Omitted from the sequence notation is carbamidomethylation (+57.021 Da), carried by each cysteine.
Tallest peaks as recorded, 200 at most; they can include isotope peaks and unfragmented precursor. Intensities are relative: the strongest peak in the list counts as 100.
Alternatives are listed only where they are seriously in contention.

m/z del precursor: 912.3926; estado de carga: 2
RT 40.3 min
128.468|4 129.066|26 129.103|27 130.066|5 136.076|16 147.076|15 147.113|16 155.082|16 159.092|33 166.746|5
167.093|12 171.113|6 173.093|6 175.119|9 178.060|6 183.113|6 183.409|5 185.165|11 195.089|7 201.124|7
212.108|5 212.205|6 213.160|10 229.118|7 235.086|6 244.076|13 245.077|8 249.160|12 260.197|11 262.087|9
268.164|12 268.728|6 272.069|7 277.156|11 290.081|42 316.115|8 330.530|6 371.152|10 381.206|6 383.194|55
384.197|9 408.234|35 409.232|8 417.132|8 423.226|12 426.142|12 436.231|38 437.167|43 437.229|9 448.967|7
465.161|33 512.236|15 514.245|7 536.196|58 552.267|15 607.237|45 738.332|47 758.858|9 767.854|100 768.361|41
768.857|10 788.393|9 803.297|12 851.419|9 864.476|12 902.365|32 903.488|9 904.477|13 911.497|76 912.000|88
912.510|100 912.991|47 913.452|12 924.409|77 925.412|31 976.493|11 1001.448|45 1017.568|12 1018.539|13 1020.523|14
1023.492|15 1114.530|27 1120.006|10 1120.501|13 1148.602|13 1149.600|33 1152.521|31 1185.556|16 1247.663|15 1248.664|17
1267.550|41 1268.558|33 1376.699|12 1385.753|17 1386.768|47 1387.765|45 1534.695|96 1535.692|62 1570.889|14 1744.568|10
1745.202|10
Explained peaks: y1-H2O = 129.103, y1 = 147.113, W immonium = 159.092, a2 = 262.087, int. PGL = 268.164, b2-H2O = 272.069, b2 = 290.081, int. GEE = 316.115, int. PGLD = 383.194, int. PGLD 13C = 384.197, y3 = 423.226, b4-H2O = 426.142, y8 2+ = 512.236, y4 = 552.267, y6 = 738.332, y13-H2O 2+ = 758.858, y13 2+ = 767.854, y13 2+ 13C = 768.361, y13 2+ 13C2 = 768.857, y7 = 924.409, y7 13C = 925.412, y9 = 1152.521, y10 = 1267.550, y10 13C = 1268.558, y13 = 1534.695, y13 13C = 1535.692
Proposed sequence: ECPGLDEVWGEEFEK
P(correct): 99%
Alternative assignments: none close
Modifications: only the fixed ones
Calculated monoisotopic mass: 1822.7720 Da
Taxon: Homo sapiens
Measured neutral mass: 1822.771 Da
Order not shown by the fragments: E1-C2, P3-L5, G10-E11, F13-E14

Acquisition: Biological source: Homo sapiens. Sample details: run type: fraction series; strain: Hep3B; material: cells; health: hepatocellular carcinoma; method: Q Exactive, data-dependent LC-MS/MS; fraction: fraction 19. Dissociation method: HCD.